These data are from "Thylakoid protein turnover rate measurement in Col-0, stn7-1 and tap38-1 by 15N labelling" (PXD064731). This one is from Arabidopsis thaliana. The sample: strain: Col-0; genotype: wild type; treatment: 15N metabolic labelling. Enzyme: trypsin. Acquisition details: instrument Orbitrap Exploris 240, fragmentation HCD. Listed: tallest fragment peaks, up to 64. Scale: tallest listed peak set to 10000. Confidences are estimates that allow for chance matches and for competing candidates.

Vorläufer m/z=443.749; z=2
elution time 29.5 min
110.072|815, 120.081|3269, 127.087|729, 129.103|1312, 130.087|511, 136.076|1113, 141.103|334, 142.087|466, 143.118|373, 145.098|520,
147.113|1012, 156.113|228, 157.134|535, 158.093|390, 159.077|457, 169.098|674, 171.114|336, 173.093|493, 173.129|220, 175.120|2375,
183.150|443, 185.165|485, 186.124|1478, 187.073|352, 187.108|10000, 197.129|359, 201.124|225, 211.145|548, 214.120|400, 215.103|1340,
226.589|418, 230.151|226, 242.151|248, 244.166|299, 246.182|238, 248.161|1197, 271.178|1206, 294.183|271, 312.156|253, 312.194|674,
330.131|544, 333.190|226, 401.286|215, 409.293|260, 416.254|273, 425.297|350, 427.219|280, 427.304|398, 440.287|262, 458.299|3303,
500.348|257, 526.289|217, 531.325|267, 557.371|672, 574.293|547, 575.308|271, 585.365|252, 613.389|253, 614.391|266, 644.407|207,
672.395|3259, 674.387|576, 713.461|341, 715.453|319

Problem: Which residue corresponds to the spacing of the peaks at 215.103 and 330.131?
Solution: The residue matching the gap of 115.028 is aspartate (D), residue mass 115.027.

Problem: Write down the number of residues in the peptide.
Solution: The peptide has 8 residues.

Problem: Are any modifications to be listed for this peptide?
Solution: No, nothing to report.

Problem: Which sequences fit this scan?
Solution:
  DVDVPLTK, probability 0.98

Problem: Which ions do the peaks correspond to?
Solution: y1-H2O (129.103) | y1-NH3 (130.087) | y1 (147.113) | PL-CO internal (183.150) | a2 (187.108) | VP internal (197.129) | PL internal (211.145) | b2 (215.103) | y2-H2O (230.151) | y2 (248.161) | PLT-H2O internal (294.183) | DVP internal (312.156) | PLT internal (312.194) | b3 (330.131) | y4-H2O (440.287) | y4 (458.299) | y5 (557.371) | y6 (672.395)